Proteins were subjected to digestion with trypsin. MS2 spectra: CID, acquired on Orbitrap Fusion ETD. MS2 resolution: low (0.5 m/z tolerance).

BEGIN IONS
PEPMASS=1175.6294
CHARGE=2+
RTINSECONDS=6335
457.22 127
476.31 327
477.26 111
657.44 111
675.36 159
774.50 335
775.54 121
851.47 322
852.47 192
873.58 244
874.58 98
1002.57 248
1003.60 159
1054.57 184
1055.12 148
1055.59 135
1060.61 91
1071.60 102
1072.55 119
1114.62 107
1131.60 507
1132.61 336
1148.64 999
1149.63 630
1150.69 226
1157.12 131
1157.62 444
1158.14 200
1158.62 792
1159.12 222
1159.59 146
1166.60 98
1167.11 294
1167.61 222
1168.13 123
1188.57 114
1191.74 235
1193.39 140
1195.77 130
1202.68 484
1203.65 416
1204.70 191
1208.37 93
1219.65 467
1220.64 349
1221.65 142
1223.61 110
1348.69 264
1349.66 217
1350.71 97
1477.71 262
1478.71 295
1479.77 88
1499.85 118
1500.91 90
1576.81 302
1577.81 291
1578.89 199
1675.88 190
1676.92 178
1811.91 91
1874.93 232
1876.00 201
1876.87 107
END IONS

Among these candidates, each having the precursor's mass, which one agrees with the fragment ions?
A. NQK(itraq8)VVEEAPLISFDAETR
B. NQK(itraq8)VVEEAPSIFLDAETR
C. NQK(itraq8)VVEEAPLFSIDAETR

B - NQK(itraq8)VVEEAPSIFLDAETR. Count of matched b and y ions: 15 for A, 17 for B and 15 for C.

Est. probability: 99%
Interpreted peaks: 476.31: y4, 851.47: y7, 1148.64: y10, 1219.65: y11, 1348.69: y12, 1477.71: y13, 1576.81: y14, 1675.88: y15, 1054.57: y16++, 675.36: b3, 774.50: b4, 873.58: b5, 1002.57: b6, 1131.60: b7, 1202.68: b8, 1499.85: b11, 1874.93: b14, 657.44: b3-H2O, 1114.62: b7-NH3, 1166.60: p-H2O++, 477.26: y4 isotope, 775.54: b4 isotope, 852.47: y7 isotope, 874.58: b5 isotope, 1003.60: b6 isotope, 1132.61: b7 isotope, 1149.63: y10 isotope, 1203.65: b8 isotope, 1220.64: y11 isotope, 1349.66: y12 isotope, 1478.71: y13 isotope, 1500.91: b11 isotope, 1577.81: y14 isotope, 1676.92: y15 isotope, 1876.00: b14 isotope